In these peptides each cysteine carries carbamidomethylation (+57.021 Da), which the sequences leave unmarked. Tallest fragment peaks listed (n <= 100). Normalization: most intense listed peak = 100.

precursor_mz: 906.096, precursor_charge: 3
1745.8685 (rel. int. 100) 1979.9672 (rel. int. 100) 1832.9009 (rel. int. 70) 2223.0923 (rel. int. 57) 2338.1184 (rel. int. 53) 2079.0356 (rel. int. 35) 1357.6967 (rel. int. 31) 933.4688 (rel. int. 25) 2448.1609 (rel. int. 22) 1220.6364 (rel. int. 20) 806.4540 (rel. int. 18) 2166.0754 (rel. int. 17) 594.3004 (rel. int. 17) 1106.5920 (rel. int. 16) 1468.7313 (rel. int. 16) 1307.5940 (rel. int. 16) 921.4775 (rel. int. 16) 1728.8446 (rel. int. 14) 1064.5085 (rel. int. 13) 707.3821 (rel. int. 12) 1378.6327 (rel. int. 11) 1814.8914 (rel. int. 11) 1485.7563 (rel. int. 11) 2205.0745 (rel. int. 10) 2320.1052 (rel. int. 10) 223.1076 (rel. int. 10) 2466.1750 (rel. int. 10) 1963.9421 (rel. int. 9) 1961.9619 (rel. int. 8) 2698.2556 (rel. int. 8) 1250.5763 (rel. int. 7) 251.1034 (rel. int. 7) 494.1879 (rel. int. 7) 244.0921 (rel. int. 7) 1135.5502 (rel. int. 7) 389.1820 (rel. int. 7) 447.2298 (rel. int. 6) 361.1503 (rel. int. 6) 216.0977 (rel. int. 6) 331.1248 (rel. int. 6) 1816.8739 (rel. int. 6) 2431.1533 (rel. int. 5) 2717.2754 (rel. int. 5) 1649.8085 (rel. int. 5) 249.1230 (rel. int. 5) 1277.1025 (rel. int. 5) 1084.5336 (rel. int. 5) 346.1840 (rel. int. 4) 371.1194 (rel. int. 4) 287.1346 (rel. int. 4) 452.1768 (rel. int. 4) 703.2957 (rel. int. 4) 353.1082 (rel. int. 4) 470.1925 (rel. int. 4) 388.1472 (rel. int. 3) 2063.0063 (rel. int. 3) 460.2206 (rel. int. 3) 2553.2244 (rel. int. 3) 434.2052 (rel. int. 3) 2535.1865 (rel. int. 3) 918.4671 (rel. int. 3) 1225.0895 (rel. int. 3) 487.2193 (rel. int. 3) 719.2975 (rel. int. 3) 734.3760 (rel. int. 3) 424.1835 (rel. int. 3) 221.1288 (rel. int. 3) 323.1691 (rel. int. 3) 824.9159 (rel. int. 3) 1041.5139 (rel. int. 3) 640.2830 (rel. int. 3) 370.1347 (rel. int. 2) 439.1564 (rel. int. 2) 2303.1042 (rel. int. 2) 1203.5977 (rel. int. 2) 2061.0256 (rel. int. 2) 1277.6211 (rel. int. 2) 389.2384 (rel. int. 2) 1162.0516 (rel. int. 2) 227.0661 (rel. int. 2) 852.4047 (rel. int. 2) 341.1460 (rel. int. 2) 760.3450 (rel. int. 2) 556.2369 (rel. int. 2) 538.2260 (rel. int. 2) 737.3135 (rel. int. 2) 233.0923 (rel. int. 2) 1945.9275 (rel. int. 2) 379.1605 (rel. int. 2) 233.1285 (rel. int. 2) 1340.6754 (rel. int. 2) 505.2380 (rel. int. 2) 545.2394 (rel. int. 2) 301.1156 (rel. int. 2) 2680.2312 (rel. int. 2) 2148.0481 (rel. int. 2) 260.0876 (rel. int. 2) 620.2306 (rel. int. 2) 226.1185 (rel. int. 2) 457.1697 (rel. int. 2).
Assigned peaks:
346.1840: y3
447.2298: y4
594.3004: y5
707.3821: y6
806.4540: y7
921.4775: y8
1106.5920: y10
1220.6364: y11
1357.6967: y12
1485.7563: y13
824.9159: y14^2+
1745.8685: y15
1832.9009: y16
1979.9672: y17
2079.0356: y18
2166.0754: y19
2223.0923: y20
2338.1184: y21
2466.1750: y22
2553.2244: y23
1277.1025: y23^2+
251.1034: b2
379.1605: b3
494.1879: b4
737.3135: b7
1340.6754: y12-17
1468.7313: y13-17
734.3760: y13-18^2+
1728.8446: y15-17
1814.8914: y16-18
1961.9619: y17-18
2061.0256: y18-18
2148.0481: y19-18
2205.0745: y20-18
2320.1052: y21-18
2448.1609: y22-18
1225.0895: y22-17^2+
2535.1865: y23-18
233.0923: b2-18
361.1503: b3-18
620.2306: b6-18
719.2975: b7-18
223.1076: a2
216.0977: internal SQ
221.1288: internal FT-28
244.0921: internal QD
249.1230: internal FT
260.0876: internal DGS
301.1156: internal QDG
331.1248: internal SQD
388.1472: internal SQDG
389.1820: internal PYQ
640.2830: internal PYQHN
Putative IDs:
1. YSQDGSVFSPYQHNGKDVIFTGNR, probability 99%
Monoisotopic mass: 2715.2677 Da
Bonds covered: 20 of 23
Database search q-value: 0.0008
Order taken from the database: G15-K16, G22-R24

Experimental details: The sample analysed here came from Nematostella vectensis. Cleaved with trypsin. Recorded on Q Exactive. Fragment m/z values are singly charged equivalents where a charge could be assigned, and as recorded otherwise.